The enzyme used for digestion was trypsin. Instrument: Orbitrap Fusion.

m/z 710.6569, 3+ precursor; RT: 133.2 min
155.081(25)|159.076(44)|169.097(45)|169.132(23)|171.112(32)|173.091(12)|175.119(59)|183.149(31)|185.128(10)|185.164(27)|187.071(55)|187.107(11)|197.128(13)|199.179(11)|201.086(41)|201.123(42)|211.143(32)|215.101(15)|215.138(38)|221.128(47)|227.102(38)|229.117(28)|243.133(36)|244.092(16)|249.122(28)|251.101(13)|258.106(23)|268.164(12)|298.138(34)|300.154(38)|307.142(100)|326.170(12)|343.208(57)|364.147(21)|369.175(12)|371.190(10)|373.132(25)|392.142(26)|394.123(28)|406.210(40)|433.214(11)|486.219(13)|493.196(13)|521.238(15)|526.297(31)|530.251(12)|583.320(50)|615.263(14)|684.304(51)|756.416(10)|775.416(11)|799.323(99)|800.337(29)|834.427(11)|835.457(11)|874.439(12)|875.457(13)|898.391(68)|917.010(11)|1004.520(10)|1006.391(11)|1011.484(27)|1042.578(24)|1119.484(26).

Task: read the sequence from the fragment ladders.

The precursor at m/z 710.6569 with charge 3+ has a neutral mass of 2128.949 Da.

The y series goes from the C-terminus, and its starting value is water plus a proton (19.018):
y2 307.142: +288.124 = a gap that may be C(+57.02) + K (this step gives no order)
y3 406.210: +99.068 = V
y4 521.238: +115.028 = D
y5 684.304: +163.066 = Y
y6 799.323: +115.019 = D
y7 898.391: +99.068 = V
y8 1011.484: +113.093 = L/I
What is left from the last y ion to MH+: 1118.47 = a stretch of undetermined residues

b ions in order from the N-terminus, measured from a proton (1.007):
b 187.071: +186.064 = a gap that may be W, or A + D, or E + G (this step gives no order)
b 244.092: +57.021 = G
b 373.132: +129.040 = E
b 486.219: +113.087 = L/I
b 615.263: +129.044 = E
b 1006.391: +391.128 = a stretch of undetermined residues
b 1119.484: +113.093 = L/I

So far the sequence reads <186.064>GELE<391.128>LLVDYDV<288.124>, with masses in place of the unread parts. L is written for L/I.

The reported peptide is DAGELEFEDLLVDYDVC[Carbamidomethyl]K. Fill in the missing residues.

186.064: DA, 186.064 by calculation
391.128: FED, 391.138 by calculation
288.124: C[Carbamidomethyl]K, 288.126 by calculation
The whole peptide comes to 2128.951 Da, against 2128.949 measured.

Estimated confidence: near certain, 99%
Peaks accounted for: y2 at 307.142 | y6 at 799.323 | y7 at 898.391 | b2 at 187.071 | y5 at 684.304 | a2 at 159.076 | y3 at 406.210 | GEL internal at 300.154 | DYD internal at 394.123 | y8 at 1011.484 | b10 at 1119.484 | FED internal at 392.142 | b4 at 373.132 | AGE internal at 258.106 | b3 at 244.092 | y4 at 521.238 | b6 at 615.263 | b5 at 486.219 | b9 at 1006.391 | AGEL internal at 371.190